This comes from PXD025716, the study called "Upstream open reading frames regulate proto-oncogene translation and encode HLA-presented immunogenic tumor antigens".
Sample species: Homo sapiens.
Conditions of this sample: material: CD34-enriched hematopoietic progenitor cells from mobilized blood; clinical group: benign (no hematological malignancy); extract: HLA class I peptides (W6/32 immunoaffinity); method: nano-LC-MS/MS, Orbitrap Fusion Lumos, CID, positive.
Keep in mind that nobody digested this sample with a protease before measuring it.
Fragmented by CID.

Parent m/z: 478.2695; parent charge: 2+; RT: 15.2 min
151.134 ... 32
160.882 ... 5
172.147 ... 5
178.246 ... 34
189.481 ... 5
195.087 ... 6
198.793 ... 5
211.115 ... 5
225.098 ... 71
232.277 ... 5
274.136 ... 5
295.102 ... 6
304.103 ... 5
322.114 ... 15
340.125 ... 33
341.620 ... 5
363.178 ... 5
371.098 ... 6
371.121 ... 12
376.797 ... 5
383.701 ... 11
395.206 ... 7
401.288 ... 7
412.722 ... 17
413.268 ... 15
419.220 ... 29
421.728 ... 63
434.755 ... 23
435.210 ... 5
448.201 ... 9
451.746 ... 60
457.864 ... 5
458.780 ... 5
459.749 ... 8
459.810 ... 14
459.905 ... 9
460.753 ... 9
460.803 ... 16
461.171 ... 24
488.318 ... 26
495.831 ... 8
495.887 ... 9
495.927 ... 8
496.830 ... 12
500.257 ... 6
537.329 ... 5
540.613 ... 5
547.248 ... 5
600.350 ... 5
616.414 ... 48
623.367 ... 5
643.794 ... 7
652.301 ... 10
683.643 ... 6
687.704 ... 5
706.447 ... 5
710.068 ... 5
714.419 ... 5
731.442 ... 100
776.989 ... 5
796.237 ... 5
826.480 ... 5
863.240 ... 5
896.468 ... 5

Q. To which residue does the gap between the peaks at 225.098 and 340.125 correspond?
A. A gap of 115.027 fits aspartate (D), residue mass 115.027.

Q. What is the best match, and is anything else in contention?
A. SHDKSLRL
Conf.: very high

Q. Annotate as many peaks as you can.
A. 225.098 b2; 322.114 b3-H2O; 340.125 b3; 401.288 y3; 412.722 b7++; 434.755 y7++; 488.318 y4; 616.414 y5; 714.419 y6-NH3; 731.442 y6

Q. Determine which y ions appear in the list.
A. y3, y4, y5, y6 and y7.

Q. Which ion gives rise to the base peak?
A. m/z 731.442: y6, the last 6 residues (DKSLRL), charge 1+.

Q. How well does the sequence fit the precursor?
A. Theory gives m/z 478.2696; the error is then -0.2 ppm.

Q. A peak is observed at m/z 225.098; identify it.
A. The identity of the m/z 225.098 peak is b2: the first 2 residues (SH), charge 1+.